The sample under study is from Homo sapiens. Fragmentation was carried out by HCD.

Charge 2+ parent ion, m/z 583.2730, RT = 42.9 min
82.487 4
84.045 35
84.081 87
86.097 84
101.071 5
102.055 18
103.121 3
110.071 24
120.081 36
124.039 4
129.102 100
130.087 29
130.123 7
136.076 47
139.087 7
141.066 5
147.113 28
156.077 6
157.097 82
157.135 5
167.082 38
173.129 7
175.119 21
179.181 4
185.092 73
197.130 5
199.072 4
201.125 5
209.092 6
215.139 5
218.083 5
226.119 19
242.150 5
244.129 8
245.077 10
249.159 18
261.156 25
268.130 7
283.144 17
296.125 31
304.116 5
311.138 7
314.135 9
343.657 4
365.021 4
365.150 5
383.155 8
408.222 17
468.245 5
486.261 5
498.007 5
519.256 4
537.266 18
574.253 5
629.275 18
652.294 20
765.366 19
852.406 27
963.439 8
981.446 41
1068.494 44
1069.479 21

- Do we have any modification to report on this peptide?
  No modification to report.

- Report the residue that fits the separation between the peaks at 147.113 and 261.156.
  The residue matching the gap of 114.043 is asparagine (N), residue mass 114.043.

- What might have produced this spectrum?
  PSESIDEFNK
Estimated confidence: 99%

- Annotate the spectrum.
  84.045	imm E-H2O
84.081	imm K-NH3
86.097	imm L/I
102.055	imm E
120.081	imm F
129.102	y1-H2O
130.087	y1-NH3
147.113	y1
157.097	a2
167.082	b2-H2O
173.129	int SI-CO
185.092	b2
201.125	int SI
244.129	y2-NH3
245.077	int DE
261.156	y2
296.125	b3-H2O
304.116	int SES
314.135	b3
383.155	b4-H2O
408.222	y3
519.256	y4-H2O
537.266	y4
629.275	b6
652.294	y5
765.366	y6
852.406	y7
963.439	y8-H2O
981.446	y8
1068.494	y9

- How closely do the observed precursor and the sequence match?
  m/z (calc) = 583.2722; error = +1.3 ppm.

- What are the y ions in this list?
  y1, y2, y3, y4, y5, y6, y7, y8 and y9.